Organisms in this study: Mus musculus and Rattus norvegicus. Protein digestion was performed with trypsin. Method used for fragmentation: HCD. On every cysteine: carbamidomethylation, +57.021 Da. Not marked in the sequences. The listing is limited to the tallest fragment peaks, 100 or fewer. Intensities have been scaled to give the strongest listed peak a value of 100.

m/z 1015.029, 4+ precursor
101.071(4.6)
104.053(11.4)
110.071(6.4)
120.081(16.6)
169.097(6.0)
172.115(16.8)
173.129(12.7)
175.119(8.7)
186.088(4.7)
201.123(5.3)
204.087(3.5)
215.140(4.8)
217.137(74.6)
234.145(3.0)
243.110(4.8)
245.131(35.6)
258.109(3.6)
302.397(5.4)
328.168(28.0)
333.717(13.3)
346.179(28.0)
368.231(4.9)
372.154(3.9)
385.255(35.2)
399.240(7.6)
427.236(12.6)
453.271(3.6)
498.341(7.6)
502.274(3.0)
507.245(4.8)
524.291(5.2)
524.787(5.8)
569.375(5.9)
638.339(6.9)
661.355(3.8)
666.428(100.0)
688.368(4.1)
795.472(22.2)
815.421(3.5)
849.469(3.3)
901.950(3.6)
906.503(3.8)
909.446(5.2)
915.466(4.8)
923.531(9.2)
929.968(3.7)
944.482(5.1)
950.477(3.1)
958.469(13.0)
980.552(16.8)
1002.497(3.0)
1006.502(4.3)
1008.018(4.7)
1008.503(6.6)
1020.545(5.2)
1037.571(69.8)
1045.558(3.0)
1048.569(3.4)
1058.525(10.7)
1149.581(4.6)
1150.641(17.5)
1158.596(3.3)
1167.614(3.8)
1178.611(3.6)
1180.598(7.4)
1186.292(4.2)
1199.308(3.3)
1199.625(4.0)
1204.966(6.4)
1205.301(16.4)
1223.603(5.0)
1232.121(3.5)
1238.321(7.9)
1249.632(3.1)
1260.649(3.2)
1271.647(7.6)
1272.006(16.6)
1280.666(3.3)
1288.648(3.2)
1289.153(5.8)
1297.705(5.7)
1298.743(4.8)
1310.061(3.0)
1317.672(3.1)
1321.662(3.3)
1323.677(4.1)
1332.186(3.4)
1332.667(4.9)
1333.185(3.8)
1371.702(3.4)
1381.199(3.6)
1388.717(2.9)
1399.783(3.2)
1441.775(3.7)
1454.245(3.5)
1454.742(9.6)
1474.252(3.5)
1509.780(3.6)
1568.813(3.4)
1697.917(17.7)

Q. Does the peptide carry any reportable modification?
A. No reportable modification.

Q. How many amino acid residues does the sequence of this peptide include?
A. Peptide length = 37 residues.

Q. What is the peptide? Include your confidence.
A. MLTVGGFYGLHESDLDKVFHLPTTTFIGGQEPALPLR
Confidence: very high, 99%
Could also be: none in contention

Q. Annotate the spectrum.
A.
666.428,y6
217.137,a2
1037.571,y10
245.131,b2
385.255,y3
328.168,b3-H2O
346.179,b3
795.472,y7
1697.917,y16
1150.641,y11
980.552,y9
120.081,imm. F
1205.301,y33+++ isotope
333.717,y6++
173.129,int(TV-CO)
427.236,b4-H2O
104.053,imm. M
923.531,y8
175.119,y1
1271.647,y35+++
498.341,y4
1180.598,b21++
110.071,imm. H
1204.966,y33+++
169.097,int(PA)
569.375,y5
1297.705,y12
201.123,int(TV)
1020.545,y10-NH3
368.231,y3-NH3
215.140,int(LT)
243.110,int(GGQ)
186.088,int(GQ)
101.071,imm. Q
372.154,int(GGQE)
661.355,int(PTTTFI)
906.503,y8-NH3
1509.780,y27++
453.271,y8-H2O++
258.109,int(QE)
1371.702,b25-H2O++
849.469,y16++
1321.662,b24-NH3++
502.274,b5

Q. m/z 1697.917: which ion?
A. The ion y16 accounts for m/z 1697.917: the last 16 residues (PTTTFIGGQEPALPLR), charge 1+.

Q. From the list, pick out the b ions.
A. b2, b3, b5 and b21.

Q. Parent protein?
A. Isoform 3 of 2-oxoglutarate dehydrogenase complex component E1 (Ogdh, Q60597-3, Mus musculus), residues 183 to 219; the same sequence is also encoded elsewhere (other genes: 3).